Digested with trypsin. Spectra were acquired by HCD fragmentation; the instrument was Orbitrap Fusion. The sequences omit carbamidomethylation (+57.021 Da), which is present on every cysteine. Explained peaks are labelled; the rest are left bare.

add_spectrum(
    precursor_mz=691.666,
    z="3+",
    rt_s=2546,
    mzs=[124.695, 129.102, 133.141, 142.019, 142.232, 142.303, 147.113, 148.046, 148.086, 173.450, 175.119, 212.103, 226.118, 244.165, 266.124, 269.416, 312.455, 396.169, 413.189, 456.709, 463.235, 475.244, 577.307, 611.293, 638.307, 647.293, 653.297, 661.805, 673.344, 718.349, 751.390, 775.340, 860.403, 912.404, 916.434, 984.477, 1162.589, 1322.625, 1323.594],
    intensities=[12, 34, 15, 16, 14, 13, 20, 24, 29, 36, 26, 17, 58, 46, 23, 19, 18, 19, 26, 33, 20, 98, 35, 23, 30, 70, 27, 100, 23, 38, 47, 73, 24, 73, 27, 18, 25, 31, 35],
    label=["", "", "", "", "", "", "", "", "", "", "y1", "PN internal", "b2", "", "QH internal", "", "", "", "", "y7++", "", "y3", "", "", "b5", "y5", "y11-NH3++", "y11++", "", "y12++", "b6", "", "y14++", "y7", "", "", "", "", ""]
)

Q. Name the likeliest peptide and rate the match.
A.
1) PQQHFLPNQAHQGDHYR - 99%

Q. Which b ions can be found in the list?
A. b2, b5 and b6.

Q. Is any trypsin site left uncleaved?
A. Zero missed sites.